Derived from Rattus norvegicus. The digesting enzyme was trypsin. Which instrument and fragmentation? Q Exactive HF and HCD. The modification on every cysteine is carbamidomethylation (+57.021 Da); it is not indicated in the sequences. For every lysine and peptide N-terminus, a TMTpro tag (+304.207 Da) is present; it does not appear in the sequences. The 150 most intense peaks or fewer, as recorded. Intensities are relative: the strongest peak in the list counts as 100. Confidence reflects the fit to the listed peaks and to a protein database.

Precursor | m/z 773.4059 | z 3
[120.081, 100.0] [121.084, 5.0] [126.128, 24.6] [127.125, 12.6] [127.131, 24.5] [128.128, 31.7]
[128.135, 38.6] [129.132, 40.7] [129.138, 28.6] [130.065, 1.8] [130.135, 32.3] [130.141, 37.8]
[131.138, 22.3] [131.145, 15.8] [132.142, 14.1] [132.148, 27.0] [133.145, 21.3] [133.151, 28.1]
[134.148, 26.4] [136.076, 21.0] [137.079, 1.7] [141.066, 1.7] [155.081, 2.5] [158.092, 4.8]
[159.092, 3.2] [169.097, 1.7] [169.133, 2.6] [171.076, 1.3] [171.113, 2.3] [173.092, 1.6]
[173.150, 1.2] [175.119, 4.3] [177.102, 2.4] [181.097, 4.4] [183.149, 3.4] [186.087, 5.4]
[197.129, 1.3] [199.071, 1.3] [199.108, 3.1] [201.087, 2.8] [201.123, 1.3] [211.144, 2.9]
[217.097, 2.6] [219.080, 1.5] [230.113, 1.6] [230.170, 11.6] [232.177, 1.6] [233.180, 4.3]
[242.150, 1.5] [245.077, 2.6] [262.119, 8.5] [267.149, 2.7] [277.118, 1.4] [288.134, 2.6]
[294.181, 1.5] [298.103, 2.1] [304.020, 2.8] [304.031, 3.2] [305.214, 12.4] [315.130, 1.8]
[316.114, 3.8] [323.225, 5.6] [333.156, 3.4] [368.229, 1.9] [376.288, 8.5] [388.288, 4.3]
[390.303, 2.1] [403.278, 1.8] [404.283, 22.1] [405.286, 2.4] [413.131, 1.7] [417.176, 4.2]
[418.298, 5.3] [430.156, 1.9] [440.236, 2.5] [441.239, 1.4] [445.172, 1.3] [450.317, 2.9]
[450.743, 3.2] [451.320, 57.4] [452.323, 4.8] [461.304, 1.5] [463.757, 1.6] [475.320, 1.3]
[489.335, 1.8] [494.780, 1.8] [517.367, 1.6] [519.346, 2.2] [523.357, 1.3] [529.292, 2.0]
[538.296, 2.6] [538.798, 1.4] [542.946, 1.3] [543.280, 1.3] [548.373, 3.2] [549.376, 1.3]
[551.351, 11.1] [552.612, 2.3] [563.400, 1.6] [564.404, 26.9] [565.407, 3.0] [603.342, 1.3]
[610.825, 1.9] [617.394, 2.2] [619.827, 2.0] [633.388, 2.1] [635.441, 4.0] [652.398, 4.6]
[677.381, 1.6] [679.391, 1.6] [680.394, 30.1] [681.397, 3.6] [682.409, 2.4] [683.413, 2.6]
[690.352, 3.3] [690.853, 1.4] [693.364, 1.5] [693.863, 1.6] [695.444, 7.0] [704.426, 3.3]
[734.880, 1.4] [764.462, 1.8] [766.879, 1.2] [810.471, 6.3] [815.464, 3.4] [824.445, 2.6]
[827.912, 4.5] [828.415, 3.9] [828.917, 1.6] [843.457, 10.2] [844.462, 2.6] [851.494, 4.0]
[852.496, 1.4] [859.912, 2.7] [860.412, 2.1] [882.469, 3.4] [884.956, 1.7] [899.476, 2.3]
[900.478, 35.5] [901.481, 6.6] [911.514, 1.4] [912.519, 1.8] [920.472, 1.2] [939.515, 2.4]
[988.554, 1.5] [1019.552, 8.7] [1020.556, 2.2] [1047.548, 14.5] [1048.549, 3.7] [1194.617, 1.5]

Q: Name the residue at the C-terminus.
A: Lysine, K.

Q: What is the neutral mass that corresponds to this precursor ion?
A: First m/z − 1.00728, then × 3: 2317.196 Da.

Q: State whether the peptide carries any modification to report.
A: None to report.

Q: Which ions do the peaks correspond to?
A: 120.081 -> Imm-F, 451.320 -> y1+, 129.132 -> tag reporter, 128.135 -> tag reporter, 130.141 -> tag reporter, 900.478 -> b5+, 130.135 -> tag reporter, 128.128 -> tag reporter, 680.394 -> b3+, 129.138 -> tag reporter, 133.151 -> tag reporter, 132.148 -> tag reporter, 564.404 -> y2+, 134.148 -> tag reporter, 126.128 -> tag reporter, 127.131 -> tag reporter, 131.138 -> tag reporter, 404.283 -> b1+, 133.145 -> tag reporter, 136.076 -> Imm-Y, 131.145 -> tag reporter, 1047.548 -> b6+, 132.142 -> tag reporter, 127.125 -> tag reporter, 305.214 -> tag ion, 551.351 -> b2+, 843.457 -> b4+, 1019.552 -> a6+, 262.119 -> internal-FN, 376.288 -> a1+, 695.444 -> y3+, 901.481 -> b5+ iso1, 810.471 -> y4+, 186.087 -> internal-NA, 121.084 -> Imm-F iso1, 452.323 -> y1+ iso1, 158.092 -> internal-NA-CO, 652.398 -> a3+, 316.114 -> internal-AED, 1048.549 -> b6+ iso1, 681.397 -> b3+ iso1, 815.464 -> a4+, 333.156 -> internal-FNA, 882.469 -> b5-H2O+, 565.407 -> y2+ iso1, 201.087 -> internal-AE, 844.462 -> b4+ iso1, 245.077 -> internal-ED, 939.515 -> y5+, 405.286 -> b1+ iso1, 1020.556 -> a6+ iso1, 298.103 -> internal-AED-H2O, 430.156 -> internal-NAED, 315.130 -> internal-NAE, 137.079 -> Imm-Y iso1, 173.092 -> internal-AE-CO, 1194.617 -> b7+, 277.118 -> internal-FE, 523.357 -> a2+

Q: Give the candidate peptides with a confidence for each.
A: VFEYGFFNAEDMLK
How sure: 0.99

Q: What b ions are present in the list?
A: b1, b2, b3, b4, b5, b6 and b7.

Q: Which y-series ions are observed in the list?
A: y1, y2, y3, y4 and y5.